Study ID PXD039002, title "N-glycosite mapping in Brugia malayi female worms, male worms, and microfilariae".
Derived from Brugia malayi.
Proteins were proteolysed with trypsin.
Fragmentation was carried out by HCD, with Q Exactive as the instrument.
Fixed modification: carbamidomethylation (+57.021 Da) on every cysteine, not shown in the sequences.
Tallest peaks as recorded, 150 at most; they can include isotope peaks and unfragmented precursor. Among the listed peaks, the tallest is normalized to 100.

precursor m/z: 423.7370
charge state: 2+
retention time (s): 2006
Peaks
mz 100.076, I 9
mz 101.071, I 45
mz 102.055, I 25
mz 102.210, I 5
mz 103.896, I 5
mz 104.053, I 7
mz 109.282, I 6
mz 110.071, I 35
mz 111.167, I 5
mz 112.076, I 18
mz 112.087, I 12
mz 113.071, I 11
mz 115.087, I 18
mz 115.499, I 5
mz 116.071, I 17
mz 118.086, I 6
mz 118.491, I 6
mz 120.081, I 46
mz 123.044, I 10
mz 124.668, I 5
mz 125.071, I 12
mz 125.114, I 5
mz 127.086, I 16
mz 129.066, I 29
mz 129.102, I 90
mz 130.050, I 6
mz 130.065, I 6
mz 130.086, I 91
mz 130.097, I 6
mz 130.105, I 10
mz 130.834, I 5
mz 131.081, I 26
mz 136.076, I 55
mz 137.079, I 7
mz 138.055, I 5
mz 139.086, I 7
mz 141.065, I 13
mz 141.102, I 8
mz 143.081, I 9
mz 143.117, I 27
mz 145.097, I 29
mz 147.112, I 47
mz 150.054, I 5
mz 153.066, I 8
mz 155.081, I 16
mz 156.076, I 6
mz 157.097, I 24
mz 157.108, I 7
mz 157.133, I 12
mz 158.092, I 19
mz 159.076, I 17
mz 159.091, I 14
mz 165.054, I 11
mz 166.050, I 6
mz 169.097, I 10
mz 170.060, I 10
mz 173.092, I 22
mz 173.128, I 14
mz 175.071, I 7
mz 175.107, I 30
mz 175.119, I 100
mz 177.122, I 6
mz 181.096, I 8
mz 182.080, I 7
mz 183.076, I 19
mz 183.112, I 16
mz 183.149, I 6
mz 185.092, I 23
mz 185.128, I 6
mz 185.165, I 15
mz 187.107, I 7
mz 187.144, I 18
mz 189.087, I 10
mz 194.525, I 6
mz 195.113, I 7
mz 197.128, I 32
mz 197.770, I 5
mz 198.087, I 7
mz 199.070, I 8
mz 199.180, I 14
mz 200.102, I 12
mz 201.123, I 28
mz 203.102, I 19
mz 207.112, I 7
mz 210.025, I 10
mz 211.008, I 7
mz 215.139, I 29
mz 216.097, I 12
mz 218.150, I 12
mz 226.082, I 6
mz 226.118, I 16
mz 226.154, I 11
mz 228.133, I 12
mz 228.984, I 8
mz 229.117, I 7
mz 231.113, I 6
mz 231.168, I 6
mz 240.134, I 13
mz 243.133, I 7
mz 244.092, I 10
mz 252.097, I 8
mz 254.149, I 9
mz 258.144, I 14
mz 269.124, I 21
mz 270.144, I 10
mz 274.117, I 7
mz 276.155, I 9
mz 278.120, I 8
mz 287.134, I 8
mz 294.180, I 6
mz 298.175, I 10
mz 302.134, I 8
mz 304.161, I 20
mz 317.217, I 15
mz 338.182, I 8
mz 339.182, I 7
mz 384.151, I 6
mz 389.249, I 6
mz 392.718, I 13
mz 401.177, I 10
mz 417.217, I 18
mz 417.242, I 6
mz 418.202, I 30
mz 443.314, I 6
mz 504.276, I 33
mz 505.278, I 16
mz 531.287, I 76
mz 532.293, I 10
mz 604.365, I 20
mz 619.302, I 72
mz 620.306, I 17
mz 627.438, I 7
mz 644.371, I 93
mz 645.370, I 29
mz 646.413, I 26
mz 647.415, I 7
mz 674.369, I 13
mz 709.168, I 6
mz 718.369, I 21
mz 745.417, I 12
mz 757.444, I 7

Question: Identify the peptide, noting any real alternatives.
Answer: TTLINER 99%

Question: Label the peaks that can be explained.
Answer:
- imm. E, 102.055
- imm. R-NH3, 112.087
- y1-H2O, 157.108
- y1-NH3, 158.092
- a2, 175.107
- y1, 175.119
- b2-H2O, 185.092
- b2, 203.102
- y2-NH3, 287.134
- b3-H2O, 298.175
- y2, 304.161
- y3-NH3, 401.177
- y3, 418.202
- y4, 531.287
- y4 isotope, 532.293
- y5, 644.371
- y5 isotope, 645.370
- y6, 745.417

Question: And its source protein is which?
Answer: Lysine--tRNA ligase (Bma-kars-1, A0A0I9N4I6), residues 91 to 97.

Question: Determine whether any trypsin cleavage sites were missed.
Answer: There are none.